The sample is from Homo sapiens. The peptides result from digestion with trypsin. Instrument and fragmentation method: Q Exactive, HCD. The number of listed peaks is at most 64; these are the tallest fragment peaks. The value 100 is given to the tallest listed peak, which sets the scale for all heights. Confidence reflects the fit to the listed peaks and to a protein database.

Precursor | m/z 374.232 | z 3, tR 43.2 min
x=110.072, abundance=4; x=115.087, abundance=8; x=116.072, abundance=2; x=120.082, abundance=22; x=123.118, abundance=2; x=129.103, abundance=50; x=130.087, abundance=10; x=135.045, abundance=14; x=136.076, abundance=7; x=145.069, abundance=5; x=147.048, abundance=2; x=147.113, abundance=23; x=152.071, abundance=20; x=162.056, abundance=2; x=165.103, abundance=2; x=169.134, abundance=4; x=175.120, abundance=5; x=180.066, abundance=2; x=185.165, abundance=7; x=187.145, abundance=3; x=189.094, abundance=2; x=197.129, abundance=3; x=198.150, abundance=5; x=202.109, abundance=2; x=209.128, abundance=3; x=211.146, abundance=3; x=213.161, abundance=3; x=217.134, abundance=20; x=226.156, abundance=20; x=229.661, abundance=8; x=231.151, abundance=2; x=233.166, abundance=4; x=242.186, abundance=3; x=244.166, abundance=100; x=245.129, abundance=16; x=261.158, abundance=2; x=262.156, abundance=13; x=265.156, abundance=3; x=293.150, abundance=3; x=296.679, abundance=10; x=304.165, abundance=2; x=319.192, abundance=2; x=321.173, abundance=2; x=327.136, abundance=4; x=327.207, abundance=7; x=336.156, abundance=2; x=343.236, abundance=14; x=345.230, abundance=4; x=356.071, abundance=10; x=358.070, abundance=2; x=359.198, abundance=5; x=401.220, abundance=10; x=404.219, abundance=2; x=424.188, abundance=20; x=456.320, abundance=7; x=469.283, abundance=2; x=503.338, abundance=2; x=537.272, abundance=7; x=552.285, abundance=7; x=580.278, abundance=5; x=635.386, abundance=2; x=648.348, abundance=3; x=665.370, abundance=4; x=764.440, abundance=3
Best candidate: LKP[+15.9949]FYLVPK - 0.45
Peak identities: 147.113 [y1]; 244.166 [y2]; 343.236 [y3]; 456.320 [y4]; 242.186 [b2]; 665.370 [b5]; 129.103 [y1-H2O]; 130.087 [y1-NH3]; 226.156 [y2-H2O]; 648.348 [b5-NH3]; 424.188 [int P[+15.9949]FY]; 537.272 [int P[+15.9949]FYL]; 552.285 [int KP[+15.9949]FY]; 120.082 [imm(F)]; 136.076 [imm(Y)]